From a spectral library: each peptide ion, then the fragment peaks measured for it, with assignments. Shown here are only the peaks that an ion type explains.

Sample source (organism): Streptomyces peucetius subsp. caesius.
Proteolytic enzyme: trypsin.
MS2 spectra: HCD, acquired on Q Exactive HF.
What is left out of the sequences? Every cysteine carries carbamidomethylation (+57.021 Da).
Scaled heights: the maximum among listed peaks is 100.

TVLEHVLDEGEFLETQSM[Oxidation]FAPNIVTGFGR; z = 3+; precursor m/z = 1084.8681
230.114 5 internal TQ
232.141 11 y2
233.166 3 internal FL-CO
235.074 6 internal SM[Oxidation]
243.134 4 internal LE
261.160 3 internal FL
296.198 2 b3-H2O
299.136 3 internal TQS-H2O
317.146 3 internal TQS
325.188 9 internal PNI
379.210 2 y3
382.141 4 internal SM[Oxidation]F
390.204 2 internal EFL
436.231 15 y4
479.265 3 internal VLEH
480.769 4 y9 2+
537.279 28 y5
552.317 3 a5
580.310 9 b5
611.802 3 b11 2+
636.348 22 y6
679.377 14 b6
749.433 5 y7
792.464 8 b7
863.472 5 y8
907.489 10 b8
943.497 4 y9-NH3
960.527 100 y9
1031.565 30 y10
1036.535 10 b9
1093.541 3 b10
1178.631 21 y11
1222.593 18 b11
1261.676 4 y12-CH4SO
1325.661 4 y12
1341.667 3 a12
1348.701 12 y13-CH4SO
1369.661 17 b12
1412.705 11 y13
1482.755 10 b13
1577.804 3 y15-CH4SO
1611.796 7 b14
1612.797 8 b14 M+1
1641.800 2 y15
Match confidence: 0.99